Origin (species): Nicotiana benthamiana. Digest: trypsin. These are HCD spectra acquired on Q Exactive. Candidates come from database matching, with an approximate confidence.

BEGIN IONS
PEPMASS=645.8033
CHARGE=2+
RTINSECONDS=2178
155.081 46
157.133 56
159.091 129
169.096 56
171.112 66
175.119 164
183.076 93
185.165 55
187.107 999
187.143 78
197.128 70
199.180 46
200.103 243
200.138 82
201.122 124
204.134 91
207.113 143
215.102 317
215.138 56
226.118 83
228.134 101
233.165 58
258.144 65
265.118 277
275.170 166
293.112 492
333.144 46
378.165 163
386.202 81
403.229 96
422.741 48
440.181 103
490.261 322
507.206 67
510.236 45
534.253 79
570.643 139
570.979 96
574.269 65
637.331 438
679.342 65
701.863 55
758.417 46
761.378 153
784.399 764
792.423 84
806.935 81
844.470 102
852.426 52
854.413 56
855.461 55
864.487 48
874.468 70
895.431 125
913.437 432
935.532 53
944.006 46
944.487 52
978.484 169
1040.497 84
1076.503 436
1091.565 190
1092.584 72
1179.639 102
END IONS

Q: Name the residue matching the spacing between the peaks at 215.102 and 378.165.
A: The gap equals 163.063 and corresponds to tyrosine (Y), which has a residue mass of 163.063.

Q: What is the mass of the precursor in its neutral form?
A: Multiplying (m/z − 1.00728) by 2 gives a neutral mass of 1289.592 Da.

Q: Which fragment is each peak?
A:
204.13 y(2) +GK
275.17 y(3) +A
403.23 y(4) +Q
490.26 y(5) +S
637.33 y(6) +F
784.40 y(7) +F
913.44 y(8) +E
1076.50 y(9) +Y
215.10 b(2) +DV
378.17 b(3) +Y
507.21 b(4) +E
258.14 y(3)-NH3
386.20 y(4)-NH3
895.43 y(8)-H2O
187.11 a(2)
200.10 int QA
265.12 int YE-CO
293.11 int YE
440.18 int YEF
510.24 int FFSQ

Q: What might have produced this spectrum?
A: DVYEFFSQAGK
Confidence: very high, 99%

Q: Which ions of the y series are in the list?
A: y2, y3, y4, y5, y6, y7, y8 and y9.

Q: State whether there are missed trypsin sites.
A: Missed sites: 0.

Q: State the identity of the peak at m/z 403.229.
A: The ion at m/z 403.229 is y(4), corresponding to the last 4 residues (QAGK), charge 1+.

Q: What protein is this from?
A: RNA-binding protein 39 (LOC104224912, A0A1U7W8I2, Nicotiana sylvestris), residues 229 to 239; the same sequence is also encoded elsewhere (other genes: 2).